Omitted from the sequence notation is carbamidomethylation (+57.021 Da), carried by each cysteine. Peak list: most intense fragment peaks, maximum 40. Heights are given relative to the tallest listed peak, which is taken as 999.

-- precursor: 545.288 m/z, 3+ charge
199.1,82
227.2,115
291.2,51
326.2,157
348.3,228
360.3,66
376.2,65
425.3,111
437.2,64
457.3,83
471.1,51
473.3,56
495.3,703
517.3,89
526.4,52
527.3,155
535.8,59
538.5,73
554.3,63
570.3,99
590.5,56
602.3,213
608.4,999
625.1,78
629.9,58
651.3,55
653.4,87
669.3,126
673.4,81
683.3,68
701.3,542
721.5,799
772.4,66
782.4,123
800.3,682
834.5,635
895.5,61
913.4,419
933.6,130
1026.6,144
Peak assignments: 291.2 y3 +SGK; 348.3 y4 +G; 495.3 y5 +F; 608.4 y6 +L; 721.5 y7 +L; 834.5 y8 +I; 933.6 y9 +V; 629.9 y12 2+ +PEV; 376.2 b3 +MDE; 473.3 b4 +P; 602.3 b5 +E; 701.3 b6 +V; 800.3 b7 +V; 913.4 b8 +I; 457.3 b8 2+; 1026.6 b9 +L; 570.3 b10 2+ +L; 683.3 b6-H2O; 782.4 b7-H2O; 895.5 b8-H2O
ID: MDEPEVVILLFGSGK [0.99]
Modifications: none
Matched intensity: 79%
Bonds covered: 10 of 14
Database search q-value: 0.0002
Neutral mass: 1632.842 Da
Residues the ladder does not order: M1-E3, S13-K15

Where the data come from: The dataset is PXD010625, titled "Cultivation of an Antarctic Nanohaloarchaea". Conditions of this sample: run type: fraction series; organism: Candidatus Nanohaloarchaeum antarcticus with Halorubrum lacusprofundi (enrichment co-culture); material: cells (whole cell protein extract); extract: SDS-PAGE gel slice, in-gel trypsin digest; fraction: gel slice 52-95 kDa. Protease for the digest: trypsin. Note that the instrument was Orbitrap Fusion Lumos. Fragments were measured at unit resolution, so match them within 0.5 m/z.